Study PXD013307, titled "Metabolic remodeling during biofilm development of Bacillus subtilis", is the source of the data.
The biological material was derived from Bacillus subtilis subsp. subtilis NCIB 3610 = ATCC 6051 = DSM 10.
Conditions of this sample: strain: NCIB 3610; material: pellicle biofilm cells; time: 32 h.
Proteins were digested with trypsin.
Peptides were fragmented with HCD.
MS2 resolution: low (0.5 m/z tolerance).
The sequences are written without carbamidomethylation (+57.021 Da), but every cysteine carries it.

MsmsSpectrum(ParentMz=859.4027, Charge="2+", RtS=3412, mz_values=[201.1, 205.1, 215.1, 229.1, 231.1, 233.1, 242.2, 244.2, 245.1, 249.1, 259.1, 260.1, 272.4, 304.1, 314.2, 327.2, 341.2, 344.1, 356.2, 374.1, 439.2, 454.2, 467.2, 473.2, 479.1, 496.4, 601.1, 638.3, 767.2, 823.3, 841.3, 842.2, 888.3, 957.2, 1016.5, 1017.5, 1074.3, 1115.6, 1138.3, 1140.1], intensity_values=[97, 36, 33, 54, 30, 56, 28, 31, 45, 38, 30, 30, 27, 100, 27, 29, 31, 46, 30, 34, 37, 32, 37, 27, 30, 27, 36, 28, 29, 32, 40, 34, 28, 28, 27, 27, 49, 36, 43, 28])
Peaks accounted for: 205.1 a2 | 215.1 b2-18 | 233.1 b2 | 304.1 b3 | 467.2 b4 | 496.4 y4 | 823.3 y7 | 1138.3 y9
Candidate: TMAYIWEDVLSM[+15.9949]SR, high
PTMs: oxidation on M12
Calculated mass: 1716.7851 Da
Precursor error: +3.3 ppm
Bonds covered: 6 of 13
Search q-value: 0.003
Organism: Bacillus subtilis
Order not shown by the fragments: T1-M2, W6-E7, D8-L10, S11-R14